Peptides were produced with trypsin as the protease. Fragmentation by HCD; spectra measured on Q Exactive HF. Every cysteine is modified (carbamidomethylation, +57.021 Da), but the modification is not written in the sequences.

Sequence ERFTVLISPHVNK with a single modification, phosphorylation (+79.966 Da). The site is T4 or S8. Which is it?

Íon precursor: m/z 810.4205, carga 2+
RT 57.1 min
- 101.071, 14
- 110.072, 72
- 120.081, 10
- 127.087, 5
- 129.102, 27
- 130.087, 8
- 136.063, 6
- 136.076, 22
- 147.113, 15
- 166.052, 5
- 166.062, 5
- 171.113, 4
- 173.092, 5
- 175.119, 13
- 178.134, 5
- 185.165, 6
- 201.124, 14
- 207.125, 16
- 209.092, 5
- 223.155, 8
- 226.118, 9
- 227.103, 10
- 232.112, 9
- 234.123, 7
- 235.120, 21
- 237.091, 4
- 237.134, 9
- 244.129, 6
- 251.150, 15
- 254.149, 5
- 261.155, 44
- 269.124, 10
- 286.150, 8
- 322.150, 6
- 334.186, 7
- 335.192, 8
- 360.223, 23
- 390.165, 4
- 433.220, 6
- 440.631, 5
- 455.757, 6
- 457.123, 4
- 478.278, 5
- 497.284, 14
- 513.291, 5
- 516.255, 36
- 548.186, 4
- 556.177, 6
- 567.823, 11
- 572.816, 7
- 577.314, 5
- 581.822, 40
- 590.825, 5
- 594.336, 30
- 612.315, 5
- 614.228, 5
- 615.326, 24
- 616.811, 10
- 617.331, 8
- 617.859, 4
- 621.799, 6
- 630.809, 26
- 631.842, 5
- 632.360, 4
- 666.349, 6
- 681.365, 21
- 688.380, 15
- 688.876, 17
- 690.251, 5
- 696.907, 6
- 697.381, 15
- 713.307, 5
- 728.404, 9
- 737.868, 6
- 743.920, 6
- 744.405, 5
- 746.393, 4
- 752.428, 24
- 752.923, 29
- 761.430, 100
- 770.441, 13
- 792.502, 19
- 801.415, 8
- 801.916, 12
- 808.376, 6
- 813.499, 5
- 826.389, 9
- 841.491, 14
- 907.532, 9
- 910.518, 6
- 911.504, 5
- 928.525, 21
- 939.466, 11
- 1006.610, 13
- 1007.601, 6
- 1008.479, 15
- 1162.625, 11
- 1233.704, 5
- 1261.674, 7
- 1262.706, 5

It sits on T4: ERFT(+79.97)VLISPHVNK. What is seen for y6 at 681.365, b7 at 939.466 and y9 at 1006.610 fits T4 and does not fit S8.

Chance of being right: 99%
Interpreted peaks:
110.072,H immonium
120.081,F immonium
129.102,y1-H2O
130.087,y1-NH3
147.113,y1
201.124,int. IS
207.125,int. PH-CO
235.120,int. PH
237.134,int. HV
244.129,y2-NH3
261.155,y2
269.124,b2-NH3
286.150,b2
322.150,int. SPH
334.186,int. PHV
360.223,y3
433.220,b3
497.284,y4
513.291,b9-H3PO4 2+
516.255,b4-H3PO4
577.314,y5-NH3
581.822,b10-H3PO4 2+
594.336,y5
614.228,b4
615.326,b5-H3PO4
621.799,b10-H2O 2+
630.809,b10 2+
681.365,y6
688.380,b12-H3PO4 2+
688.876,b12-H3PO4 2+ isotope
696.907,y12-H3PO4 2+
713.307,b5
728.404,b6-H3PO4
761.430,precursor-H3PO4 2+
801.415,precursor-H2O 2+
801.916,precursor-H2O 2+ isotope
808.376,b6-H2O
826.389,b6
841.491,b7-H3PO4
907.532,y8
928.525,b8-H3PO4
939.466,b7
1006.610,y9
1008.479,b8-H2O
1162.625,b10-H3PO4